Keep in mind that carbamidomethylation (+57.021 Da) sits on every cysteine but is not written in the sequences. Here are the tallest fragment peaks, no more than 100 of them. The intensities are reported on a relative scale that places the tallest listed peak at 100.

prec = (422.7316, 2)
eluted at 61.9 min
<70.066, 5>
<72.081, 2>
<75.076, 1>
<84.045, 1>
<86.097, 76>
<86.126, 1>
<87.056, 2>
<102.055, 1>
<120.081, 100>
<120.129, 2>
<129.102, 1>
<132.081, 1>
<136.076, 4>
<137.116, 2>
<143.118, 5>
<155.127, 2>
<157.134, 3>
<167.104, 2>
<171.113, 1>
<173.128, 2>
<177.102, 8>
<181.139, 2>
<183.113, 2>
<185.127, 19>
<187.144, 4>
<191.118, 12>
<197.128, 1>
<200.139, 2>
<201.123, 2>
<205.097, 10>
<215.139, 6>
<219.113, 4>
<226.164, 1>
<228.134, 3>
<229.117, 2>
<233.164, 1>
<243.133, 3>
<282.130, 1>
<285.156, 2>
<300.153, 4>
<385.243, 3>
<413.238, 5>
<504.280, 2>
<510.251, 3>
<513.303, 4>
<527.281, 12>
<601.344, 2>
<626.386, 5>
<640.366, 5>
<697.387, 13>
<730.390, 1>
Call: FGINIPSP
P(correct): 0.95
Molecular formula: C40H61N9O11; Theoretical neutral mass: 843.4491 Da; Precursor error: -0.5 ppm; Matched intensity: 71%; Protein match: E3 ubiquitin-protein ligase MSL2 (MSL2, Q9HCI7); Observed mass: 843.449 Da; Residues whose order the peaks leave open: P6-P8
Fragment annotation: 300.15: y3 | 413.24: y4 | 527.28: y5 | 640.37: y6 | 697.39: y7 | 205.10: b2 | 510.25: y5-NH3 | 177.10: a2 | 143.12: int. GI-CO | 171.11: int. GI | 200.14: int. IN-CO | 228.13: int. IN | 285.16: int. GIN | 70.07: imm(P) | 86.10: imm(L/I) | 87.06: imm(N) | 120.08: imm(F)

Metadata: Organism(s): Homo sapiens. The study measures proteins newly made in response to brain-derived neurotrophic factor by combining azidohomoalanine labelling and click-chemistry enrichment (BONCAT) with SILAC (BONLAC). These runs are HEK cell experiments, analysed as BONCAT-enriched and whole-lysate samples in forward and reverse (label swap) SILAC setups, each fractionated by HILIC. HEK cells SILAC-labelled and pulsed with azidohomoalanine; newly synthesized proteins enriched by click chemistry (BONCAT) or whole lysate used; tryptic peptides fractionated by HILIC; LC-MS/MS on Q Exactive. The sample: material: cultured cells; fraction: HILIC fraction 6. Spectra were acquired by HCD fragmentation.